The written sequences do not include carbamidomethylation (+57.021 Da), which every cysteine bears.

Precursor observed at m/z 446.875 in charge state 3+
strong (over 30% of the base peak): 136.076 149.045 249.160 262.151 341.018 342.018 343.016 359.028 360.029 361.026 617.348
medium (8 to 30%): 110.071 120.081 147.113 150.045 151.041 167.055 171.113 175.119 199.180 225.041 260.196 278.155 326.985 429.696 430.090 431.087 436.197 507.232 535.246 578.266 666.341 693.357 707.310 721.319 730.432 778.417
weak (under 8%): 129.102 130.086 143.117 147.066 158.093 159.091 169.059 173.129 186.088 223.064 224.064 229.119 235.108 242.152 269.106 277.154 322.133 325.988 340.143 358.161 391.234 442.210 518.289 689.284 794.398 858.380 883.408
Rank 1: ATAMSAVEAATCR [0.90]
Modified residues: only the fixed ones
Theoretical neutral mass: 1337.6068 Da
Matched intensity: 5%
Precursor neutral mass: 1337.603 Da
Residues whose order the peaks leave open: A1-V7, T11-C12
Matched peaks: 158.093 [y1-NH3], 175.119 [y1], 436.197 [y3], 507.232 [y4], 578.266 [y5], 707.310 [y6]

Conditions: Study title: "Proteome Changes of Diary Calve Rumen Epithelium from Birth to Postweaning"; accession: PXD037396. This one is from Bos taurus. Recorded for this sample: strain: Holstein; material: rumen epithelium. Enzyme used for proteolysis: trypsin. Spectra were recorded on Q Exactive HF using HCD fragmentation.